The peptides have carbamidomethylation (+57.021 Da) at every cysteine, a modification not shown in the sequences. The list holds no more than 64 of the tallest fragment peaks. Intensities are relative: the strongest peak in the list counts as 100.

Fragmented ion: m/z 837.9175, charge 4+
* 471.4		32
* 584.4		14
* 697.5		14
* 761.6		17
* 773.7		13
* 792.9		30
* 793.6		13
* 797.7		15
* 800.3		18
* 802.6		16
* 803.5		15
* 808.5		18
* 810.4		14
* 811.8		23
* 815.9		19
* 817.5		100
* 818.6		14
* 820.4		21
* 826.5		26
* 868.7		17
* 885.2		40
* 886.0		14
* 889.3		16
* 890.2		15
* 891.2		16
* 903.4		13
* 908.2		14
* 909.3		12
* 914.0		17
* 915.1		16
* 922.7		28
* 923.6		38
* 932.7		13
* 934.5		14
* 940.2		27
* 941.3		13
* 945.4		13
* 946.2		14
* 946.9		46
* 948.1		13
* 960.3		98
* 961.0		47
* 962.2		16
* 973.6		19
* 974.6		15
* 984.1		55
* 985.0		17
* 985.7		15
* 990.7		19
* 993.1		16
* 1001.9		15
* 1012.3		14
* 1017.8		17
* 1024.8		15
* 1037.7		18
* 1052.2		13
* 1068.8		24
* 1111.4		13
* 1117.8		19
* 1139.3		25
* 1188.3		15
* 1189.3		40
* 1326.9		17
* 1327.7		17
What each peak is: {"471.4": "y4+", "584.4": "y5+", "697.5": "y6+", "826.5": "y7+", "973.6": "y8+", "940.2": "y15++", "817.5": "y20+++", "793.6": "b13++", "932.7": "b15++", "1139.3": "b18++", "792.9": "b19+++", "1326.9": "b21++", "885.2": "b21+++", "960.3": "b23+++", "923.6": "b15-H2O++", "1111.4": "y18++ or b9-NH3+", "974.6": "y8+ isotope"}
Interpretation: HLDLFNCEVTQLDDYREQVFELLPNLK (prob. 99%)
Mods: only the fixed ones
Theoretical neutral mass: 3347.6496 Da
Error: -2.6 ppm
Intensity explained: 38%
Backbone bonds with an ion: 10 of 26
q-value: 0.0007

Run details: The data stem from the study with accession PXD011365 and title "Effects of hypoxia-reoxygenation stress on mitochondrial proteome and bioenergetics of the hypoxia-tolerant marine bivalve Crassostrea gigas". The sample is from Magallana gigas. Sample details: material: gill mitochondria; extract: phosphoprotein-enriched mitochondrial proteins. Digestion was done with trypsin. Fragment m/z values are accurate only to about 0.5.